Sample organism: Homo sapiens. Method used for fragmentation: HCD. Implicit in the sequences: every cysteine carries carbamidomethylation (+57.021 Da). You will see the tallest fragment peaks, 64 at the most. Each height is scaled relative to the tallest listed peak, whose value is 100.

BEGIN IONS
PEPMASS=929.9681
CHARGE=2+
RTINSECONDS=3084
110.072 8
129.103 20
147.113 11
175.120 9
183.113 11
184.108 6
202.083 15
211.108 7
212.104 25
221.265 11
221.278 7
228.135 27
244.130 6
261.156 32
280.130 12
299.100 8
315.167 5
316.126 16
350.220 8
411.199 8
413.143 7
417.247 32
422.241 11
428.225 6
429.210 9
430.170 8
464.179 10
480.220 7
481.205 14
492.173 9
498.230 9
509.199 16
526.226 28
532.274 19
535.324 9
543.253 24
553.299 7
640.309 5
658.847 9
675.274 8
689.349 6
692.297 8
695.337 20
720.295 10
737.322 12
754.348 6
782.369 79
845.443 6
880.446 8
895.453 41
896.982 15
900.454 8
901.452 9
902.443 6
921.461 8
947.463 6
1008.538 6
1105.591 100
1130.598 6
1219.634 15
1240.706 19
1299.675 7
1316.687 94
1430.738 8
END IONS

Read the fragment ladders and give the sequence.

The uncharged mass of the precursor at m/z 929.9681 (2+) is 1857.922 Da.

y ladder, starting at 19.018 for water plus a proton, read from the C-terminus:
y1 147.113: +128.095 = K
y2 261.156: +114.043 = N
y? 417.247: +156.091 = a gap that may be R, or G + V (this step gives no order)
y? 532.274: +115.027 = D
y? 695.337: +163.063 = Y
y? 782.369: +87.032 = S
y? 895.453: +113.084 = L/I
y? 1008.538: +113.085 = L/I
y? 1105.591: +97.053 = P
y? 1219.634: +114.043 = N
y? 1316.687: +97.053 = P
y? 1430.738: +114.051 = N
Remaining mass between the last y ion and MH+: 428.19 = a gap (residues unknown)

We read the b series from the N-terminus, starting from a proton (1.007):
b2 228.135: +227.128 = a gap that may be A + R, or L/I + N, or Q + V (this step gives no order)
b3 315.167: +87.032 = S
b4 429.210: +114.043 = N
b5 543.253: +114.043 = N
b6 640.309: +97.056 = P
b7 754.348: +114.039 = N

Together the steps give (227.128 Da)SNNPNPLLSYD(156.091 Da)NK, with each open stretch written as its mass. I and L are not distinguished.

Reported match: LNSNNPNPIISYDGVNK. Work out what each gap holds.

227.128 = LN (calculated 227.127)
156.091 = GV (calculated 156.090)
Total: 1857.922 Da calculated, 1857.922 Da from the precursor.

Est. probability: 0.99
Fragment ions: 1105.59: y10; 1316.69: y12; 782.37: y7; 895.45: y8; 261.16: y2; 417.25: y4; 526.23: b5-NH3; 228.14: b2; 212.10: NP internal; 543.25: b5; 695.34: y6; 129.10: y1-H2O; 532.27: y5; 316.13: NSN internal; 1219.63: y11; 202.08: NS internal; 737.32: b7-NH3; 147.11: y1; 422.24: PNPI internal; 658.85: y12^2; 429.21: b4; 535.32: PNPII internal; 411.20: b4-H2O; 1430.74: y13; 921.46: precursor-NH3^2; 430.17: NSNN internal; 211.11: b2-NH3; 553.30: y10^2; 184.11: NP-CO internal; 947.46: b9-NH3; 244.13: y2-NH3; 689.35: PIISYD internal; 754.35: b7; 1008.54: y9; 640.31: b6; 315.17: b3